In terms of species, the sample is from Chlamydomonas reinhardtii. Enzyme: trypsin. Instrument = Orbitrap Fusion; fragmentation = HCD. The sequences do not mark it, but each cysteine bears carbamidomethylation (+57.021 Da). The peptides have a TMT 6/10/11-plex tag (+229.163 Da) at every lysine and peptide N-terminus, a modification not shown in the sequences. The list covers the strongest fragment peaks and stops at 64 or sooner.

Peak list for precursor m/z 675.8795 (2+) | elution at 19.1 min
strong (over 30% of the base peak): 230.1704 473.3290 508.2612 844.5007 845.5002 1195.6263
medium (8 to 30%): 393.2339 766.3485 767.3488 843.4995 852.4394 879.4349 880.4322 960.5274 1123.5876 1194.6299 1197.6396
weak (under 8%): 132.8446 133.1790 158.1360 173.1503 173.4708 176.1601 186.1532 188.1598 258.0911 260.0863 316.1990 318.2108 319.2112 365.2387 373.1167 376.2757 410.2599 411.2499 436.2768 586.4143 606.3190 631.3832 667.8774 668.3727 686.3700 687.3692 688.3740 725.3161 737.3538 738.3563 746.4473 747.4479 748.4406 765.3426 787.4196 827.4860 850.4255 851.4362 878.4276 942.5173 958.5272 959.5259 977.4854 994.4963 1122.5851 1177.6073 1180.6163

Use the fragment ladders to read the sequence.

In neutral form, the 2+ precursor at m/z 675.8795 has a mass of 1349.744 Da.

y ladder (C-terminus first), start = water + proton (19.018):
y1 376.2757: +357.2579 = K(+229.16)
y2 473.3290: +97.0533 = P
y3 586.4143: +113.0853 = L/I
y4 746.4473: +160.0330 = C(+57.02)
y5 843.4995: +97.0522 = P
y6 958.5272: +115.0277 = D
Step from the last y ion to MH+: 392.22 = Y with the terminal +229.16

Here is the b series, read from the N-terminus and starting from a proton (1.007):
b1 393.2339: +392.2266 = Y with the terminal +229.16
b2 508.2612: +115.0273 = D
b4 765.3426: +257.0814 = possibly C(+57.02) + P, or E + Q
b5 878.4276: +113.0850 = L/I
From the last b ion to the whole peptide (MH+ - H2O): 454.31 = possibly K(+229.16) + P

matched_peptide = YDPCLPK; calculated_mass = 1349.742 Da. Telling L from I takes more than these masses.

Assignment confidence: 0.99
What each peak is: 508.2612 (b2), 473.3290 (y2), 230.1704 (whole tag), 843.4995 (y5), 393.2339 (b1), 365.2387 (a1), 586.4143 (y3), 376.2757 (y1), 765.3426 (b4), 878.4276 (b5), 958.5272 (y6), 746.4473 (y4), 737.3538 (a4), 373.1167 (int(DPC))